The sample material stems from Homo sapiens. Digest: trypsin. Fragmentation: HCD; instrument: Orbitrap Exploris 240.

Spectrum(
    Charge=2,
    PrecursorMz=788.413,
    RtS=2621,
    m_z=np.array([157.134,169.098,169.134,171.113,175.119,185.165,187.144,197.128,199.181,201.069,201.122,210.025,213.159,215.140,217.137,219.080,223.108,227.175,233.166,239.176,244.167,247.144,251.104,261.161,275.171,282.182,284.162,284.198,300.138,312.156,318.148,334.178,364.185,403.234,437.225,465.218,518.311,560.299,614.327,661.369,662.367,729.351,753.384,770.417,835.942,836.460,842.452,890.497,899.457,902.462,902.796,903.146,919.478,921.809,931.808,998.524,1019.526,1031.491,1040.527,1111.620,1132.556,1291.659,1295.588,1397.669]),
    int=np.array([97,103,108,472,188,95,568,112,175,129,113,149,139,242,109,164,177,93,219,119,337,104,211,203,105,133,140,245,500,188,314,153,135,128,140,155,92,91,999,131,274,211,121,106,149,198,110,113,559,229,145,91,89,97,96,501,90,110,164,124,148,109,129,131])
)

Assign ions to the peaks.
mz,ion
275.171,y3 +AGK
403.234,y5 +GA
614.327,y7 +PN
729.351,y8 +D
842.452,y9 +I
899.457,y10 +G
998.524,y11 +V
1111.620,y12 +I
219.080,b2 +MS
318.148,b3 +V
465.218,b4 +F
201.069,b2-H2O
300.138,b3-H2O
560.299,b5-H2O
437.225,a4
334.178,int. SVF

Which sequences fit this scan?
MSVFIVGIDPNGAAGK
Estimated confidence: firm

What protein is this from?
Multiple PDZ domain protein (MPDZ, O75970), residues 1373 to 1388.